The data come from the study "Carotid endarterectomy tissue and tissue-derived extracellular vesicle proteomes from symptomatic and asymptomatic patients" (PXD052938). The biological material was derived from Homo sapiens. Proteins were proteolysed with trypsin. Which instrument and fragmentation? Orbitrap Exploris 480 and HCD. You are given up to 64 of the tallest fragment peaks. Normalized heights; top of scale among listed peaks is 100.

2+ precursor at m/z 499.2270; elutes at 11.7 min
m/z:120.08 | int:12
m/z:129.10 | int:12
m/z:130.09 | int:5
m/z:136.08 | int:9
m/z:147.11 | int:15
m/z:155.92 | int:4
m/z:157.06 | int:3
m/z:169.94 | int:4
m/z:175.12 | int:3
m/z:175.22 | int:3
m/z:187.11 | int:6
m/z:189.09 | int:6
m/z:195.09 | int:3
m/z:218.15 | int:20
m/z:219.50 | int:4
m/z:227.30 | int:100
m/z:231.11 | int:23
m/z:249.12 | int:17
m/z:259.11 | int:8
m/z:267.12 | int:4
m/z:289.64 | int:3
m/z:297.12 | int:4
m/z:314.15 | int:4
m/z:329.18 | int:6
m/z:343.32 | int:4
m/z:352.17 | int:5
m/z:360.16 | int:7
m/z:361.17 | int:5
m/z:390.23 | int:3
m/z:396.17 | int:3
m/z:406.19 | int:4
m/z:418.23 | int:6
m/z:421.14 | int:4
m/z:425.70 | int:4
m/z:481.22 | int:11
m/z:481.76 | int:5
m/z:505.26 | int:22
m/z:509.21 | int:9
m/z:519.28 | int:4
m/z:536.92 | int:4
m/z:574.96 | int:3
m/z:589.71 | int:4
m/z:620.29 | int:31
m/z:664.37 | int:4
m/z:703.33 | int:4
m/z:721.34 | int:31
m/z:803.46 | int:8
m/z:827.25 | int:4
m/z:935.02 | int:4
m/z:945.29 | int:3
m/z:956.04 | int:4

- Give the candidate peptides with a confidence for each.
  #1 EFTDSAEAK	confident

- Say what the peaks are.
  147.11 → y1
218.15 → y2
418.23 → y4
505.26 → y5
620.29 → y6
721.34 → y7
361.17 → y7 2+
129.10 → y1-H2O
130.09 → y1-NH3
329.18 → y3-H2O
703.33 → y7-H2O
352.17 → y7-H2O 2+
425.70 → y8-H2O 2+
259.11 → b2-H2O
360.16 → b3-H2O
249.12 → a2
120.08 → immonium F